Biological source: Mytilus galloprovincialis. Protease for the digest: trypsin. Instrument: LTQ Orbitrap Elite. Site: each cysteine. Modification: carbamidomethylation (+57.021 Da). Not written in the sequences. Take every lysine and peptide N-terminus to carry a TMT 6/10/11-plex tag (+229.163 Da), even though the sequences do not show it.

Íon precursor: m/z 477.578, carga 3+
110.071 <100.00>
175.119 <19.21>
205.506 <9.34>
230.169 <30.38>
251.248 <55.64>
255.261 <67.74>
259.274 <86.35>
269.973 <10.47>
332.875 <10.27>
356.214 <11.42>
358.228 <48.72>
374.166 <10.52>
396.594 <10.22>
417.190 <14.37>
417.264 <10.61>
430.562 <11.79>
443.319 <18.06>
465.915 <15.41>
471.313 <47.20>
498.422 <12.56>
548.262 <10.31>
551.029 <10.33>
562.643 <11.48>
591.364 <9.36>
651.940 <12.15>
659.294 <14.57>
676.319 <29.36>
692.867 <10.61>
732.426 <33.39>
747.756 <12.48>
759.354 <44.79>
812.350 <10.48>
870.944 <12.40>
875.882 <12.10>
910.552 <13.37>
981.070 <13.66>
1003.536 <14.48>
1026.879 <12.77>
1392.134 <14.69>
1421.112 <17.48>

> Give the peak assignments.
175.119: y_1+ +R; 548.262: y_4+ +NQM; 676.319: y_5+ +Q; 358.228: b_1+ +Q; 471.313: b_2+ +I; 417.190: y_3-NH3+; 659.294: y_5-NH3+; 759.354: y_6-CH4SO+; 443.319: a_2+; 110.071: immonium H; 230.169: intact tag

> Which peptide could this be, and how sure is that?
QIHM[Oxidation]QNQMR
Estimated confidence: secure

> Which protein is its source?
Plasminogen receptor (KT) (MGAL_10B078552, A0A8B6H5B8), residues 31 to 39.

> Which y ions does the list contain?
y1, y4 and y5.

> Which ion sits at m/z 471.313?
Peak at m/z 471.313, assigned b_2+: the first 2 residues (QI), charge 1+.

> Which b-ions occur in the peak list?
b1 and b2.